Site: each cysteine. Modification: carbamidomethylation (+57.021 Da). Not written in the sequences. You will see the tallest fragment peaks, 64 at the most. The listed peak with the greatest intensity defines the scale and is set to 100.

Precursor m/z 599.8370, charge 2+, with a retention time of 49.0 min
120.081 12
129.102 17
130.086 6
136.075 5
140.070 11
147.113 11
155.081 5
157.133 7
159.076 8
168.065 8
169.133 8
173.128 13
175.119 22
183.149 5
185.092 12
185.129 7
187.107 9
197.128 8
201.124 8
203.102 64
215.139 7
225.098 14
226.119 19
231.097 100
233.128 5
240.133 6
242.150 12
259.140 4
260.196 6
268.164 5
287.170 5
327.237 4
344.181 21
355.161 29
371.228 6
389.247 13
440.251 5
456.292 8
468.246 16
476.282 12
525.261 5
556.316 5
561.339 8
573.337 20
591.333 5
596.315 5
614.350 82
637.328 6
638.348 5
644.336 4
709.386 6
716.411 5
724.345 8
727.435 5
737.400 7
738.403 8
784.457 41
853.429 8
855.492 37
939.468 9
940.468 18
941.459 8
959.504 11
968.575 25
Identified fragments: {"y1+ +K": 147.113, "y2+ +I": 260.196, "y5+ +PQE": 614.350, "y6+ +L": 727.435, "y7+ +G": 784.457, "y8+ +A": 855.492, "y9+ +L": 968.575, "b2+ +TE": 231.097, "b3+ +L": 344.181, "b9+": 939.468, "y1-H2O+": 129.102, "y1-NH3+": 130.086, "y3-H2O+": 371.228, "y9-NH3++": 476.282, "a2+": 203.102, "int. LA-CO": 157.133, "int. LA": 185.129, "int. PQ": 226.119, "int. LAG": 242.150, "int. GLP": 268.164, "int. PQE": 355.161, "int. LPQE": 468.246}
Hits:
- TELAGLPQEIK (secure)
Modifications: none; Chemical formula: C53H91N13O18; Calculated mass: 1197.6605 Da; Error: -0.9 ppm; Matched intensity: 61%; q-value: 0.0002; Source protein: Mycoketide-CoA synthase (pks12, I6XD69); Position in protein: 2036-2046

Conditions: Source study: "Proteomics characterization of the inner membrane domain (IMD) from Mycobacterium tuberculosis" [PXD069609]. Sample from Mycobacterium tuberculosis TBR27. Sample details: material: inner membrane domain fraction; medium: Middlebrook 7H9 with OADC. Enzyme used for proteolysis: trypsin. MS used: Q Exactive.